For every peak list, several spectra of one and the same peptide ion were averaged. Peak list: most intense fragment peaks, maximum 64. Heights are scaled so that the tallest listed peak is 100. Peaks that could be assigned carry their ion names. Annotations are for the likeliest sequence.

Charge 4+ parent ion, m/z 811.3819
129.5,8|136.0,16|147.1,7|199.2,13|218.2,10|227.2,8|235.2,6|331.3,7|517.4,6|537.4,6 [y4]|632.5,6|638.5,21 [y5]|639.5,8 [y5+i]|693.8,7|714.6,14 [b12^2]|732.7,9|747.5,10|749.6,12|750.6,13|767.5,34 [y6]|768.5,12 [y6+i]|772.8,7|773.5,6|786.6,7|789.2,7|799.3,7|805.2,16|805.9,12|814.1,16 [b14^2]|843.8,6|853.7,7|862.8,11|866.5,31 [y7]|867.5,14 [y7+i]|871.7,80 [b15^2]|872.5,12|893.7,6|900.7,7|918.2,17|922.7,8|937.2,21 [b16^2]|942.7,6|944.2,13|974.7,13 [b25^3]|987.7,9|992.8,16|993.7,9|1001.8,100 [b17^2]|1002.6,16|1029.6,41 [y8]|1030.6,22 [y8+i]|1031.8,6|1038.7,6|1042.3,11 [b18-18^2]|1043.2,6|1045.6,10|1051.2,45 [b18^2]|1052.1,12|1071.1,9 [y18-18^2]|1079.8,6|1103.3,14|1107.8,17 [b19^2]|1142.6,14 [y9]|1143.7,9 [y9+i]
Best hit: NYLHTDRPSEVDAQDMEVLYVETNTFR
Match confidence: very high
Explained intensity: 57% | Residues whose order the peaks leave open: N1-D12, A13-Q14, N24-T25, F26-R27

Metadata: Sample source (organism): Zea mays. Spectra were acquired by HCD fragmentation. Fragment tolerance: 0.5 m/z.